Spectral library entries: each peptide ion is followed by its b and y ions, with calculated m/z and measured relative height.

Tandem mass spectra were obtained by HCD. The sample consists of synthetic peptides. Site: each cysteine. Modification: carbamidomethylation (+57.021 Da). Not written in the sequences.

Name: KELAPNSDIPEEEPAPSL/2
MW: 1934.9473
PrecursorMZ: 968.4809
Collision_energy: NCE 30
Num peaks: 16
132.1019 2 y1
219.1339 8 y2
258.1448 2 b2
316.1867 98 y3
371.2289 2 b3
387.2238 5 y4
442.2660 11 b4
484.2766 33 y5
613.3192 3 y6
810.8912 2 b15(2+)
855.4207 11 b8
968.5048 100 b9
1194.6001 3 b11
1323.6427 3 b12
1452.6853 7 b13
1620.7751 3 b15

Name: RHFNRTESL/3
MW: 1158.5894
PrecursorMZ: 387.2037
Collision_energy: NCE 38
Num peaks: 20
110.0706 58 immonium H
132.1019 80 y1
147.5873 61 b2(2+)
219.1339 21 y2
221.1215 5 b3(2+)
278.1429 20 b4(2+)
294.1673 100 b2
348.1765 18 y3
356.1935 47 b5(2+)
406.7173 15 b6(2+)
441.2357 25 b3
449.2242 31 y4
471.2386 58 b7(2+)
502.2514 6 y8(2+)
514.7546 3 b8(2+)
555.2786 29 b4
605.3253 6 y5
719.3682 16 y6
866.4366 4 y7
941.4700 7 b7

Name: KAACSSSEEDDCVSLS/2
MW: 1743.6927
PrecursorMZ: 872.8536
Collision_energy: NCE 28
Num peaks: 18
200.1394 17 b2
219.1339 52 y2
271.1765 22 b3
306.1660 35 y3
431.2071 32 b4
518.2391 32 b5
590.7248 70 b11(2+)
605.2712 18 b6
670.7401 82 b12(2+)
692.3032 43 b7
720.2743 26 b13(2+)
763.7903 100 b14(2+)
821.3458 63 b8
950.3884 68 b9
1065.4153 53 b10
1180.4423 72 b11
1340.4729 32 b12
1439.5414 47 b13

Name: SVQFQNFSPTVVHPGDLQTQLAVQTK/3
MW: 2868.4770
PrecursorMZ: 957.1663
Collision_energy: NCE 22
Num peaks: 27
147.1128 2 y1
187.1077 20 b2
315.1663 64 b3
376.2191 5 y3
462.2347 25 b4
475.2875 3 y4
546.3246 3 y5
590.2933 17 b5
699.8830 7 y13(2+)
704.3362 12 b6
736.3701 3 b13(2+)
768.4125 12 y14(2+)
817.9467 9 y15(2+)
851.4046 19 b7
867.4809 6 y16(2+)
918.0047 2 y17(2+)
938.4366 29 b8
966.5311 74 y18(2+)
1010.0471 100 y19(2+)
1083.5813 50 y20(2+)
1129.6576 2 y10
1140.6028 73 y21(2+)
1204.6321 43 y22(2+)
1278.1663 57 y23(2+)
1334.6740 3 b12
1342.1956 7 y24(2+)
1398.7587 9 y13

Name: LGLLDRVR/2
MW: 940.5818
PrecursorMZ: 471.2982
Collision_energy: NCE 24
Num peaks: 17
171.1128 16 b2
175.1190 77 y1
273.1613 4 y4(2+)
274.1874 14 y2
284.1969 39 b3
329.7034 12 y5(2+)
386.2454 28 y6(2+)
397.2809 9 b4
414.7561 29 y7(2+)
430.2885 100 y3
512.3079 59 b5
545.3154 12 y4
658.3995 12 y5
668.4090 21 b6
767.4774 51 b7
771.4835 5 y6
828.5050 5 y7

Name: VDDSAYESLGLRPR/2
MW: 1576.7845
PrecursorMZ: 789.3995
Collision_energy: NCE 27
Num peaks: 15
175.1190 4 y1
272.1717 11 y2
330.1296 11 b3
399.7509 6 y7(2+)
488.1987 2 b5
545.8038 5 y9(2+)
598.3784 3 y5
624.8384 71 y11(2+)
651.2620 2 b6
682.3519 100 y12(2+)
739.8654 3 y13(2+)
798.4944 10 y7
927.5370 3 y8
1090.6003 4 y9
1306.6273 5 b12

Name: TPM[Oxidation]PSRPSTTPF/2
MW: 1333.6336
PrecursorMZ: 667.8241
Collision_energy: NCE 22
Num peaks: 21
166.0863 1 y1
199.1077 7 b2
263.1390 100 y2
346.1431 7 b3
364.1867 7 y3
486.2344 3 b9(2+)
495.2562 1 y9(2+)
530.2279 1 b5
536.7582 26 b10(2+)
568.7739 45 y10(2+)
585.2846 10 b11(2+)
617.3002 52 y11(2+)
649.3192 10 y6
686.3290 8 b6
805.4203 1 y7
870.4138 1 b8
892.4523 2 y8
971.4615 7 b9
989.5051 52 y9
1072.5092 59 b10
1136.5405 10 y10

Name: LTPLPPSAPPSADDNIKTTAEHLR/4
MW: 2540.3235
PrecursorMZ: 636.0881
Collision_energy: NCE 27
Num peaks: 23
175.1190 8 y1
215.1390 19 b2
312.1918 3 b3
414.2221 3 y7(2+)
425.2619 5 y3
478.2696 4 y8(2+)
556.6165 8 y15(3+)
588.9673 100 y16(3+)
591.8331 3 y10(2+)
649.3466 7 y11(2+)
674.0080 9 y19(3+)
706.3589 86 y20(3+)
706.8600 8 y12(2+)
726.3893 9 y6
742.3786 9 y13(2+)
776.4045 4 y22(3+)
777.4505 14 b8
785.8947 15 y14(2+)
827.4370 17 y7
834.4210 74 y15(2+)
882.9474 35 y16(2+)
955.5320 7 y8
1010.5084 7 y19(2+)